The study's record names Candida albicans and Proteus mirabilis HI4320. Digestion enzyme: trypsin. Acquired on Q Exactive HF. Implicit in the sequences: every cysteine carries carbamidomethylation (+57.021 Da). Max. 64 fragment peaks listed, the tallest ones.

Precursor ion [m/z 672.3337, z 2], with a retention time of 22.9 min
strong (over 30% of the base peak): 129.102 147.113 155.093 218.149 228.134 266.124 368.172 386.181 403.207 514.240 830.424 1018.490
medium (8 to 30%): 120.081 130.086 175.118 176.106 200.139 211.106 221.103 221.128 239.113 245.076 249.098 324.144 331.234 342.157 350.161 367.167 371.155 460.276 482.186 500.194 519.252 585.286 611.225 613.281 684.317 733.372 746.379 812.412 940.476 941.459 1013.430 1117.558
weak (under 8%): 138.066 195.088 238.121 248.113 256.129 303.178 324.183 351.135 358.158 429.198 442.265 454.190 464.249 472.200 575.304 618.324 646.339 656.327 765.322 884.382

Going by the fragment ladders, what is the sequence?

With m/z 672.3337 and charge 2+, the precursor has a neutral mass of 1342.653 Da.

y series read C-terminus first; origin at water plus a proton (19.018):
y1 147.113: +128.095 = K
y2 218.149: +71.036 = A
y3 331.234: +113.085 = L/I
y4 460.276: +129.042 = E
y5 575.304: +115.028 = D
y6 646.339: +71.035 = A
y7 733.372: +87.033 = S
y8 830.424: +97.052 = P
Gap from the last y ion to MH+: 513.24 = a stretch of undetermined residues

The b series is read from the N-terminus and starts from a proton (1.007):
b 386.181: +385.174 = a stretch of undetermined residues
b 514.240: +128.059 = Q
b 884.382: +370.142 = a stretch of undetermined residues
b 1013.430: +129.048 = E
What remains between the final b ion and the whole peptide (MH+, less water)? 312.22 = a gap consistent with R + R

Partial sequence: <gap 385.174>QPSADELAK. Each L may be isoleucine.

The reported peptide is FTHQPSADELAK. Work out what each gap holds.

385.174 Da is FTH, whose residues add up to 385.175.
Peptide mass: 1342.652 Da (calculated).

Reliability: near certain
Peaks accounted for:
* 120.08 = Imm-F
* 129.10 = y1-H2O
* 130.09 = y1-NH3
* 147.11 = y1
* 200.14 = y2-H2O
* 218.15 = y2
* 221.13 = a2
* 256.13 = internal PSA
* 331.23 = y3
* 358.16 = internal DEL
* 368.17 = b3-H2O
* 371.16 = internal PSAD
* 386.18 = b3
* 429.20 = internal ADEL
* 442.27 = y4-H2O
* 460.28 = y4
* 500.19 = internal PSADE
* 514.24 = b4
* 575.30 = y5
* 613.28 = internal PSADEL
* 646.34 = y6
* 733.37 = y7
* 812.41 = y8-H2O
* 830.42 = y8
* 884.38 = b8
* 940.48 = y9-H2O
* 941.46 = y9-NH3
* 1013.43 = b9